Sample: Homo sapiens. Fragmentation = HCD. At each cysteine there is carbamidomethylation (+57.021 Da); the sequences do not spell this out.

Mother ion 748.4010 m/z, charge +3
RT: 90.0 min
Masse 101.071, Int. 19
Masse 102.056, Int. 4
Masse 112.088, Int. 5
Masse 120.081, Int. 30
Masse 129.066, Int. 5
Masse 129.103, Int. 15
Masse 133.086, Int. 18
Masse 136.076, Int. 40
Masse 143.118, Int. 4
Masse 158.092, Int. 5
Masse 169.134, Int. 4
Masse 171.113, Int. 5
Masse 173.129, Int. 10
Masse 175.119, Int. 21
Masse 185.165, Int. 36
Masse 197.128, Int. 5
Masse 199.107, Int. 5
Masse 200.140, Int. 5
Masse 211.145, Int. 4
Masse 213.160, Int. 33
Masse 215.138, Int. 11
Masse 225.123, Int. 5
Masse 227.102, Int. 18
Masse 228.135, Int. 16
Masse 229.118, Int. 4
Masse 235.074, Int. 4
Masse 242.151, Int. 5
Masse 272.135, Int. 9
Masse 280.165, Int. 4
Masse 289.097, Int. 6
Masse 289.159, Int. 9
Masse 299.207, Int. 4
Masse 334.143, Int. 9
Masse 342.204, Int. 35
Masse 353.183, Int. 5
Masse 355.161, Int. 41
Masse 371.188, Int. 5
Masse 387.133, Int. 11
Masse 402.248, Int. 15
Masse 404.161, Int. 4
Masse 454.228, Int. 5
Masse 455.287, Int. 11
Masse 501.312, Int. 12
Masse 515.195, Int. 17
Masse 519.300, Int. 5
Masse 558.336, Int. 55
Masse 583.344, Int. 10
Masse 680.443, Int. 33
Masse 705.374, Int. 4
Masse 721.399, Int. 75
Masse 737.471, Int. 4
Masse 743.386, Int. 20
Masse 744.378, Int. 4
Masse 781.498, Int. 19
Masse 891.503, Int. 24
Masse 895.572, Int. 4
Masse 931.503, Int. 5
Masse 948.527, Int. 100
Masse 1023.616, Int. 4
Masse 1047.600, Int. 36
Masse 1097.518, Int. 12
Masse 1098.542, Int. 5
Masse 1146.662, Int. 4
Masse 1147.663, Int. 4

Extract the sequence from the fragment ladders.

Neutral mass 2242.181 Da (precursor m/z 748.4010, 3+).

The y ladder begins at 19.018 (water plus a proton) and is read from the C-terminus:
y1 175.119: +156.101 = R
y2 289.159: +114.040 = N
y3 402.248: +113.089 = L/I
y4 501.312: +99.064 = V
y5 558.336: +57.024 = G
y6 721.399: +163.063 = Y
y8 891.503: +170.104 = maybe A + V, or G + L/I; order not shown
y9 948.527: +57.024 = G
y10 1047.600: +99.073 = V
y11 1146.662: +99.062 = V
Taking the last y ion from MH+ leaves 1096.53 = unidentified residues

With a proton (1.007) as the starting point, the b ladder from the N-terminus reads:
b2 213.160: +212.153 = maybe L/I + V; order not shown
b3 342.204: +129.044 = E
b4 455.287: +113.083 = L/I
b5 583.344: +128.057 = Q
b6 743.386: +160.042 = C(+57.02)

Between the cleavages of b 743.386 and y 1146.662, by the precursor mass: 354.15 = unidentified residues

These steps get as far as [gap 212.153]ELQC[gap 354.15]VVG[gap 170.104]YGVLNR, leaving the gaps open. Read L as L or I.

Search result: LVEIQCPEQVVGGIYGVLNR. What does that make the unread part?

212.153 = LV (calculated 212.152)
354.15 = PEQ (calculated 354.154)
170.104 = GI (calculated 170.106)
Its calculated mass is 2242.178 Da, and the precursor gives 2242.181.

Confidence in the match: 99%
Identified fragments: [(948.53, "y9"), (721.40, "y6"), (558.34, "y5"), (355.16, "internal-PEQ"), (136.08, "imm. Y"), (185.17, "a2"), (1047.60, "y10"), (342.20, "b3"), (213.16, "b2"), (891.50, "y8"), (175.12, "y1"), (743.39, "b6"), (101.07, "imm. Q"), (227.10, "internal-PE"), (515.20, "internal-QCPE"), (228.14, "internal-QV"), (402.25, "y3"), (501.31, "y4"), (1097.52, "b9"), (387.13, "internal-CPE"), (455.29, "b4"), (583.34, "b5"), (272.14, "y2-NH3"), (289.16, "y2"), (289.10, "internal-QC"), (242.15, "internal-IQ"), (158.09, "y1-NH3"), (454.23, "internal-PEQV"), (112.09, "imm. R-NH3"), (199.11, "internal-PE-CO"), (200.14, "internal-QV-CO"), (931.50, "y9-NH3"), (171.11, "internal-GI"), (229.12, "internal-VE"), (143.12, "internal-GI-CO"), (1147.66, "y11 13C"), (1146.66, "y11"), (102.06, "imm. E")]